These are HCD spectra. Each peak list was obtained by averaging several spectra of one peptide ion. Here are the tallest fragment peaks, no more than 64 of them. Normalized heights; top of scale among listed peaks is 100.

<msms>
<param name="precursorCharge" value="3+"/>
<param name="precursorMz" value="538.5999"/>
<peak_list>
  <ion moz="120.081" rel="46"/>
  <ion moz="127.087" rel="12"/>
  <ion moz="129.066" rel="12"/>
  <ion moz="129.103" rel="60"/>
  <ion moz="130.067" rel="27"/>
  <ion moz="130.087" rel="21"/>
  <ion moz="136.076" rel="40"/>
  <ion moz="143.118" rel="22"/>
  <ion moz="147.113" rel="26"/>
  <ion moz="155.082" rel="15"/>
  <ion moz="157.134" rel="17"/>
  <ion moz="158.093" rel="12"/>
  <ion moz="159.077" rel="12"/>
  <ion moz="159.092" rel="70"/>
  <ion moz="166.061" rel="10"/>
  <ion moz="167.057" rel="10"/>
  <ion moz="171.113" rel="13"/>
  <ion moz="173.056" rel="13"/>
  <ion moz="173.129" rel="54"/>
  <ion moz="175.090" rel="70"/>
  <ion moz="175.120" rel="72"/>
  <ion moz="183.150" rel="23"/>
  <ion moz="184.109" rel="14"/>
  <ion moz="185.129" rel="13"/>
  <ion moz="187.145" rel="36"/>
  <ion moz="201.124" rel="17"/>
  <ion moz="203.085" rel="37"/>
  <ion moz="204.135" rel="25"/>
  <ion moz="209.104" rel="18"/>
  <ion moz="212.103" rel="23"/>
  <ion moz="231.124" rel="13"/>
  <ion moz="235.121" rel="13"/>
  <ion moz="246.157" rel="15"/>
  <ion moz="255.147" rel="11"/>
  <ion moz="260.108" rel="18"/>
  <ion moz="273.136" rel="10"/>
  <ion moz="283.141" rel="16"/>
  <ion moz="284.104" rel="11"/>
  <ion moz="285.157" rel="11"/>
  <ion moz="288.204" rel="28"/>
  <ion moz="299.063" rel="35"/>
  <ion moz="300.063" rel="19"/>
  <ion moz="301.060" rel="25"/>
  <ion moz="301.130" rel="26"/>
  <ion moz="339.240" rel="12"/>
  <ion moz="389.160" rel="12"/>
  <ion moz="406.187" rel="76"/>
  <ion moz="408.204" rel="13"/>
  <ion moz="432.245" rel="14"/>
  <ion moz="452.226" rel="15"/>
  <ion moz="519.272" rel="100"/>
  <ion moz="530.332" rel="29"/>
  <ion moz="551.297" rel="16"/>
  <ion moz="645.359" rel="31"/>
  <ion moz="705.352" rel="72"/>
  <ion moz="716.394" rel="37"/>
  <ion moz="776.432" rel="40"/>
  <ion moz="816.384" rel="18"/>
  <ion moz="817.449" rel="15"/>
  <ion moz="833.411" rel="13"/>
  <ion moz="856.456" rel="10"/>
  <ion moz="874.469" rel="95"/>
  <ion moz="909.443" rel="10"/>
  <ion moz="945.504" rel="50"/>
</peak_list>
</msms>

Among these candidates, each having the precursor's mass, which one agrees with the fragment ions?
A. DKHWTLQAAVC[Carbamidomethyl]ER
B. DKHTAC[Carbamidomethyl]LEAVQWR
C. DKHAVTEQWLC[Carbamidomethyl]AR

The answer is C. b and y ions with a match: 4 for A, 1 for B and 9 for C.

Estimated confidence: 0.99
Ion assignments:
y1-NH3: 158.093
imm. W: 159.092
y1: 175.120
y2: 246.157
y3-NH3: 389.160
y3: 406.187
b4: 452.226
y4: 519.272
b5: 551.297
y5: 705.352
y6-NH3: 816.384
y6: 833.411
b8: 909.443